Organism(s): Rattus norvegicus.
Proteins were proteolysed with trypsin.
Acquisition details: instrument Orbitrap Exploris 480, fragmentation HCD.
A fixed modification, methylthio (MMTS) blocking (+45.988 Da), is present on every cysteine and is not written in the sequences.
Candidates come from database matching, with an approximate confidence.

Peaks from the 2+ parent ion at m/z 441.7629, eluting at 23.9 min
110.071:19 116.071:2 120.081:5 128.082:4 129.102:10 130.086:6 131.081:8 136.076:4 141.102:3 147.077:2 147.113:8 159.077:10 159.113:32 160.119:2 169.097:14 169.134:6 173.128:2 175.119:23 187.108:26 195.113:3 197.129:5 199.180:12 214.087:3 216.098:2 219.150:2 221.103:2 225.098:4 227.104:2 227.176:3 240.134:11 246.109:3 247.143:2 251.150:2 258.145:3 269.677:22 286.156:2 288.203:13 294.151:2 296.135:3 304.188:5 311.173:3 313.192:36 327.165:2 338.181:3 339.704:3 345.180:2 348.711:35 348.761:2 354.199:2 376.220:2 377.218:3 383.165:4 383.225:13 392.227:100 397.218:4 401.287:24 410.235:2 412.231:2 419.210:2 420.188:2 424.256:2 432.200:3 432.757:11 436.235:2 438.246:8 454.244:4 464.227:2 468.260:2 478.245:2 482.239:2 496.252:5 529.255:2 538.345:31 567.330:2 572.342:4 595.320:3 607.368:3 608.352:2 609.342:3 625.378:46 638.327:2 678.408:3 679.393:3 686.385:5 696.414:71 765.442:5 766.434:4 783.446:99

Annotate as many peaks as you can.
y1 +R at 175.12, y2 +I at 288.20, y3 +I at 401.29, y4 +H at 538.35, y4++ at 269.68, y5 +S at 625.38, y5++ at 313.19, y6 +A at 696.41, y6++ at 348.71, y7 +S at 783.45, y7++ at 392.23, b2 +VS at 187.11, b3 +A at 258.15, b4 +S at 345.18, b5 +H at 482.24, b6 +I at 595.32, y5-H2O at 607.37, y5-NH3 at 608.35, y5-H2O++ at 304.19, y6-H2O at 678.41, y6-NH3 at 679.39, y6-H2O++ at 339.70, y7-H2O at 765.44, y7-H2O++ at 383.23, b2-H2O at 169.10, b3-H2O at 240.13, b4-H2O at 327.17, b5-H2O at 464.23, a2 at 159.11, a5 at 454.24, precursor-H2O++ at 432.76, internal SA-CO at 131.08, internal SA at 159.08, internal II-CO at 199.18, internal SH at 225.10, internal II at 227.18, internal SAS at 246.11, internal HI at 251.15, internal ASH at 296.14, internal SHI at 338.18, internal SASH at 383.17, immonium H at 110.07

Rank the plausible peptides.
VSASHIIR
Posterior probability: 0.99

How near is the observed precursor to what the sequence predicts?
The computed m/z is 441.7614; the error is therefore +3.3 ppm.